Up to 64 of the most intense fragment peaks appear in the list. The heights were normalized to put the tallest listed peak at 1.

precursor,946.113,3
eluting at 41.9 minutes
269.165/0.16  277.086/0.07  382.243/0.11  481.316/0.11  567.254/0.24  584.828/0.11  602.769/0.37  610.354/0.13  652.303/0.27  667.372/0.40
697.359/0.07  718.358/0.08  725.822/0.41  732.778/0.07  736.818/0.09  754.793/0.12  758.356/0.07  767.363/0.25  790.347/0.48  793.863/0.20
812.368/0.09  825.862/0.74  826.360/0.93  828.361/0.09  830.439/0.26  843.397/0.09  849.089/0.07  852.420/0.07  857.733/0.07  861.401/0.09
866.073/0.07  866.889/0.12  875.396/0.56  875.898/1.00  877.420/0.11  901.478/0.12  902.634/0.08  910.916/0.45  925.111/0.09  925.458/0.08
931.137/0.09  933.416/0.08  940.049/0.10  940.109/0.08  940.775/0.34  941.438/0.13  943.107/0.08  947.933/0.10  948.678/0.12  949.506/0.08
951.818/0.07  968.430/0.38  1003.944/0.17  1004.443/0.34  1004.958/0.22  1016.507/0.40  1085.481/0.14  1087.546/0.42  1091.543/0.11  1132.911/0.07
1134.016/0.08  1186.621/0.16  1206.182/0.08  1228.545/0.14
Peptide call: SIHPHPTM(ox)SEAVM(ox)EAVADAYGEVIHL
Confidence: high, 99%
Calculated mass: 2835.3208 Da; Backbone bonds with an ion: 16 of 25; Precursor neutral mass: 2835.317 Da; Residues whose order the peaks leave open: S1-S9, H25-L26
Fragment ions:
269.165/0.16[y2]  277.086/0.07[int. M(ox)E]  382.243/0.11[y3]  481.316/0.11[y4]  567.254/0.24[b10^2]  584.828/0.11[none]  602.769/0.37[b11^2]  610.354/0.13[y5]  652.303/0.27[b12^2]  667.372/0.40[y6]
697.359/0.07[none]  718.358/0.08[none]  725.822/0.41[b13^2]  732.778/0.07[none]  736.818/0.09[none]  754.793/0.12[none]  758.356/0.07[y14-H2O^2]  767.363/0.25[y14^2]  790.347/0.48[b14^2]  793.863/0.20[none]
812.368/0.09[none]  825.862/0.74[b15^2]  826.360/0.93[b15^2 M+1]  828.361/0.09[none]  830.439/0.26[y7]  843.397/0.09[none]  849.089/0.07[none]  852.420/0.07[y16^2]  857.733/0.07[none]  861.401/0.09[none]
866.073/0.07[none]  866.889/0.12[none]  875.396/0.56[b16^2]  875.898/1.00[b16^2 M+1]  877.420/0.11[none]  901.478/0.12[y8]  902.634/0.08[none]  910.916/0.45[b17^2]  925.111/0.09[none]  925.458/0.08[none]
931.137/0.09[none]  933.416/0.08[none]  940.049/0.10[none]  940.109/0.08[prec-H2O^3]  940.775/0.34[none]  941.438/0.13[none]  943.107/0.08[none]  947.933/0.10[none]  948.678/0.12[none]  949.506/0.08[none]
951.818/0.07[none]  968.430/0.38[b18^2]  1003.944/0.17[b19^2]  1004.443/0.34[b9]  1004.958/0.22[none]  1016.507/0.40[y9]  1085.481/0.14[b20^2]  1087.546/0.42[y10]  1091.543/0.11[none]  1132.911/0.07[none]
1134.016/0.08[none]  1186.621/0.16[y11]  1206.182/0.08[none]  1228.545/0.14[none]

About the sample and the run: The sample was sourced from Flavobacterium sp. F52. The sample: material: whole cells; medium: minimal A medium with glucose. Proteins were subjected to digestion with trypsin. The instrument used was Orbitrap Fusion.